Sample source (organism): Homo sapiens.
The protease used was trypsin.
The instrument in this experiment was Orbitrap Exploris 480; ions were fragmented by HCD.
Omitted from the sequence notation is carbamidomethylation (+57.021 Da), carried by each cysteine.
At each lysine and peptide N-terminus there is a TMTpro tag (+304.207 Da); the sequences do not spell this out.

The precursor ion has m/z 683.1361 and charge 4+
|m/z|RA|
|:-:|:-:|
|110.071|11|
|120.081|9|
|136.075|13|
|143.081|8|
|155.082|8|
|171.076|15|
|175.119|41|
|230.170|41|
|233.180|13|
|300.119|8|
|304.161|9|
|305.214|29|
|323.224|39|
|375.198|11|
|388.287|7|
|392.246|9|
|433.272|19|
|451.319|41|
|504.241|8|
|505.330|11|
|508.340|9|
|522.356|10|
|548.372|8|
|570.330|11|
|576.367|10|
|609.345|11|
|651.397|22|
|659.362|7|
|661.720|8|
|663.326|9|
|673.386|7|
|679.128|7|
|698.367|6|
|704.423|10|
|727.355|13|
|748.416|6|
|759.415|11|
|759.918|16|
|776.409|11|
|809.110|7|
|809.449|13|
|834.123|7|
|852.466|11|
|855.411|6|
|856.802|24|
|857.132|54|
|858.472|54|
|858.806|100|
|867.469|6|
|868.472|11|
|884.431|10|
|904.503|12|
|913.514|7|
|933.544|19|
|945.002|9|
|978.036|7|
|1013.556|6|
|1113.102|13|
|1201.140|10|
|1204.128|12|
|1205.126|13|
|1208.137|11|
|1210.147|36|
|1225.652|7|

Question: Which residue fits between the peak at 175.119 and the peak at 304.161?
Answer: The distance between the peaks is 129.042, which fits the residue mass of glutamate (E), 129.043.

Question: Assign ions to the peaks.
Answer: 175.12: y1 +R; 304.16: y2 +E; 375.20: y3 +A; 504.24: y4 +E; 913.51: y10^2; 609.35: y10^3; 978.04: y11^2 +E; 1013.56: y12^2 +A; 1113.10: y14^2 +AQ; 392.25: b1 +S; 505.33: b2 +L; 576.37: b3 +A; 704.42: b4 +Q; 904.50: b6 +AE; 852.47: b15^3; 548.37: a3; 305.21: tag ion

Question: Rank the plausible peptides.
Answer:
#1 SLAQAEAEKQKEEAER [0.99]

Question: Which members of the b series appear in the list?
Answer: b1, b2, b3, b4, b6 and b15.